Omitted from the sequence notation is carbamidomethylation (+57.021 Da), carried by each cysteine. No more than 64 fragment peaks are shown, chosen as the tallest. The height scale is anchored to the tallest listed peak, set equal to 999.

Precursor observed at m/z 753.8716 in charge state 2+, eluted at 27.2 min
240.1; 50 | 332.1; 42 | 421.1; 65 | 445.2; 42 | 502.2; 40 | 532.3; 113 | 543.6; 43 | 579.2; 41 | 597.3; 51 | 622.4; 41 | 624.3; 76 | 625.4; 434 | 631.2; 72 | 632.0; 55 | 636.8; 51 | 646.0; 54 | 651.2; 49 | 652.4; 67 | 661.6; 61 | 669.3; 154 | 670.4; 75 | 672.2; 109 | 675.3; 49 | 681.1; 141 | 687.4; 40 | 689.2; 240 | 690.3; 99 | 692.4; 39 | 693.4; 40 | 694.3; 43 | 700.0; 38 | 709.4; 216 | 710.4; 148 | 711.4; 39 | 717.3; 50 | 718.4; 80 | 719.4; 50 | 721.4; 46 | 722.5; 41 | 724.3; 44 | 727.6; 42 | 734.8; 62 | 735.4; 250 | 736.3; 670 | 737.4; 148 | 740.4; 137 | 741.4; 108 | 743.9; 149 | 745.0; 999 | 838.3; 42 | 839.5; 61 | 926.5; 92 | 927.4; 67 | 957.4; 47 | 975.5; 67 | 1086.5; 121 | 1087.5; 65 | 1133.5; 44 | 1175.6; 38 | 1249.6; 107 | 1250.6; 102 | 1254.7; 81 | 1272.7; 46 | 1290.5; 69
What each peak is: 332.1 -> y3 +NAK, 445.2 -> y4 +L, 532.3 -> y5 +S, 669.3 -> y6 +H, 740.4 -> y7 +A, 839.5 -> y8 +V, 926.5 -> y9 +S, 1086.5 -> y10 +C, 1249.6 -> y11 +Y, 625.4 -> y11(2+), 689.2 -> y12(2+) +K, 421.1 -> b3 +EKY, 838.3 -> b7, 975.5 -> b8 +H, 1175.6 -> b10 +SL, 652.4 -> y6-17, 240.1 -> b2-18, 651.2 -> b5-17, 957.4 -> b8-18, 1272.7 -> b11-17, 745.0 -> precursor-18(2+), 670.4 -> y6 iso1, 927.4 -> y9 iso1, 1087.5 -> y10 iso1, 1250.6 -> y11 iso1
Peptide: EKYCSVAHSLNAK
P(correct): 99%
Molecular formula: C64H103N19O21S
Calculated monoisotopic mass: 1505.7297 Da
Backbone bonds with an ion: 10 of 12
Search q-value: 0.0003
Protein match: Putative redox protein (HNR31_002658, A0A7V9Z8D0)
Residues: 113-125
Organism: Thermaerobacillus caldiproteolyticus
Order not fixed by the main ion series: N11-K13

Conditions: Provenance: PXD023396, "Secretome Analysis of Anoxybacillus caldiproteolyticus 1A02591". Source organism: Thermaerobacillus caldiproteolyticus. Experimental condition: strain: 1A02591; material: culture supernatant (secretome); medium: casein medium (0.3% casein, 0.2% yeast extract, artificial seawater, pH 7.5); time: 12 h growth at 55°C; extract: TCA/acetone precipitated proteins, trypsin digest; genome: JAEILW000000000. Proteolytic enzyme: trypsin. Fragmentation by CID; spectra measured on LTQ Orbitrap Elite. MS2 resolution: low (0.5 m/z tolerance).